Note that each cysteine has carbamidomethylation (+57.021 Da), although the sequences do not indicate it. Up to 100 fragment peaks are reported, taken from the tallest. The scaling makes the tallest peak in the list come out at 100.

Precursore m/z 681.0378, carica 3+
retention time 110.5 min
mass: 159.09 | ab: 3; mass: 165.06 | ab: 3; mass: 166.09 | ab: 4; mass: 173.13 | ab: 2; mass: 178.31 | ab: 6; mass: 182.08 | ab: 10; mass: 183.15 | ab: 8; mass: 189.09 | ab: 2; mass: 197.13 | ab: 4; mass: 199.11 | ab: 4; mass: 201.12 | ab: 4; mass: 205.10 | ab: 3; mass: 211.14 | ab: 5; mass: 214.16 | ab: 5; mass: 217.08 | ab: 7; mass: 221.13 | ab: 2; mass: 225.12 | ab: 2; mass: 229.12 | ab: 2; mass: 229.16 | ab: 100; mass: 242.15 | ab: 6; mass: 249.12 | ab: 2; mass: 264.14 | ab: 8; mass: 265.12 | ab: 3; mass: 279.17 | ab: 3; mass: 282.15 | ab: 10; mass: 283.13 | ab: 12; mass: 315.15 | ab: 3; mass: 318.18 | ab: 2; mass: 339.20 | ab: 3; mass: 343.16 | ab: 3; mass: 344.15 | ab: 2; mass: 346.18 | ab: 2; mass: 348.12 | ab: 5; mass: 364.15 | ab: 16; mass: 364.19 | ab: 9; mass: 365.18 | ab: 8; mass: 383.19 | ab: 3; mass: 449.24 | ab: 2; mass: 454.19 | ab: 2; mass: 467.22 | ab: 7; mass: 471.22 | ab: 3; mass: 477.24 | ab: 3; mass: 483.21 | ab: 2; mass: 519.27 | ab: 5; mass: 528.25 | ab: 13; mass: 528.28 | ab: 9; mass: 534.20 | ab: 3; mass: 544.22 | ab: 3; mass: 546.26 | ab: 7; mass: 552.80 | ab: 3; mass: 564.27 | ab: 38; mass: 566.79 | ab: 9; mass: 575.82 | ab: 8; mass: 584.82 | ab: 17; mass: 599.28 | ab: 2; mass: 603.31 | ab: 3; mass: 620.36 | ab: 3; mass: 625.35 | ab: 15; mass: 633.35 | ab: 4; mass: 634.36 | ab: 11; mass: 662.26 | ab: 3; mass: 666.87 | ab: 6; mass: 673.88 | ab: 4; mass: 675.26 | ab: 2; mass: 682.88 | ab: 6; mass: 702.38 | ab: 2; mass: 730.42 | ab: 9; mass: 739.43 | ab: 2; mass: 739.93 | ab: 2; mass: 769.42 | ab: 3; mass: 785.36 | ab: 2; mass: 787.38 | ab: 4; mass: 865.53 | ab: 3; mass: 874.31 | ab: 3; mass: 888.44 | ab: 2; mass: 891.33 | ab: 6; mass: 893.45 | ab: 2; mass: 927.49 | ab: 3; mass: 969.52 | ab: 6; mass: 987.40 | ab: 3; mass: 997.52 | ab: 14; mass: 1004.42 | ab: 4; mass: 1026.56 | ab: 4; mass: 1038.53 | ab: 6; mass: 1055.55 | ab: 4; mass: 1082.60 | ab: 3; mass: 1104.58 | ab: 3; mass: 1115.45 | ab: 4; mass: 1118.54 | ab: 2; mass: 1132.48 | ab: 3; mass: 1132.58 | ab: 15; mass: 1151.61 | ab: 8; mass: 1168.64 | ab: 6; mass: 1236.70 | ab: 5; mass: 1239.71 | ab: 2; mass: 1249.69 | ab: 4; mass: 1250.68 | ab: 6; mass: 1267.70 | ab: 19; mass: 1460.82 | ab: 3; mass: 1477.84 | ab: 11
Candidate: QLEEISRAQLVPLPPSTY (99%)
Modified residues: none | Monoisotopic mass: 2040.0892 Da | Precursor error: +1.2 ppm | Cleavages seen: 10 of 17 | From protein: Alpha-2-HS-glycoprotein (AHSG, P02765) | Neutral mass: 2040.092 Da | Order not fixed by the main ion series: Q1-L2, E3-A8, P15-S16
Labelled peaks: 182.08 -> y1, 283.13 -> y2, 467.22 -> y4, 564.27 -> y5, 242.15 -> b2, 927.49 -> b8, 1055.55 -> b9, 528.28 -> b9²⁺, 1168.64 -> b10, 584.82 -> b10²⁺, 1267.70 -> b11, 634.36 -> b11²⁺, 682.88 -> b12²⁺, 1477.84 -> b13, 739.43 -> b13²⁺, 265.12 -> y2-H2O, 546.26 -> y5-H2O, 225.12 -> b2-NH3, 483.21 -> b4-NH3, 1038.53 -> b9-NH3, 519.27 -> b9-H2O²⁺, 1151.61 -> b10-NH3, 575.82 -> b10-H2O²⁺, 1249.69 -> b11-H2O, 1250.68 -> b11-NH3, 625.35 -> b11-H2O²⁺, 673.88 -> b12-H2O²⁺, 1460.82 -> b13-NH3, 730.42 -> b13-H2O²⁺, 214.16 -> a2, 1239.71 -> a11, 264.14 -> PPS-H2O internal, 282.15 -> PPS internal, 383.19 -> PPST internal, 739.93 -> b13²⁺+i

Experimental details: Sampled organism(s): Homo sapiens. Recorded for this sample: method: Orbitrap Fusion Lumos, chymotrypsin digest, EThcD. Digestion was done with chymotrypsin. Note that fragmentation was by HCD.